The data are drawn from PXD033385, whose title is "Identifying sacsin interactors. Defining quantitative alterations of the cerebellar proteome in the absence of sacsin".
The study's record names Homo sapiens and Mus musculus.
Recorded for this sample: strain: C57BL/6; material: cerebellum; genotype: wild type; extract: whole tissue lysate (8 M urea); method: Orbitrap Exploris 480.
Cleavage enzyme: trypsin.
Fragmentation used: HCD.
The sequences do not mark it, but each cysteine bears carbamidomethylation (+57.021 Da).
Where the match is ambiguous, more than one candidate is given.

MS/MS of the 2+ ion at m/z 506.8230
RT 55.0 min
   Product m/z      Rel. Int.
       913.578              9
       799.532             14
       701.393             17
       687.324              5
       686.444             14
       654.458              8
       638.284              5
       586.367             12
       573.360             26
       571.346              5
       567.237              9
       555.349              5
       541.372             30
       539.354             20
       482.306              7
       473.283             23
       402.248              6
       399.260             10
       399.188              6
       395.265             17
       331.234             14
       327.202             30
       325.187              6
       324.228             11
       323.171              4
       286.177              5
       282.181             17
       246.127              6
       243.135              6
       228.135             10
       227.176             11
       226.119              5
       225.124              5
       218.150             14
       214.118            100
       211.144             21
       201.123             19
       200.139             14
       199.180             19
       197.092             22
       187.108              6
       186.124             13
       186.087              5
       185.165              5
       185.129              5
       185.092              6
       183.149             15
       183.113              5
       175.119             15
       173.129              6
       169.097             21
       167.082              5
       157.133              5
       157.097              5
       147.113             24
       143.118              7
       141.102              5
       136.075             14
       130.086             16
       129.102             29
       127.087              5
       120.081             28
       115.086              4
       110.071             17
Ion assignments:
ion	m/z
y1	147.11
y5	573.36
y6	686.44
y7	799.53
b1	157.10
b2	214.12
b3	327.20
y1-NH3	130.09
y5-H2O	555.35
a1	129.10
a2	186.12
Matches:
- (+43.01)-LGLLEALLK [0.90]
PTMs: carbamylation on the N-terminus; Elemental formula: C47H85N11O13; Calculated monoisotopic mass: 1011.6328 Da; Mass error: -1.4 ppm; Intensity explained: 32%; Backbone bonds with an ion: 5 of 8; Measured neutral mass: 1011.631 Da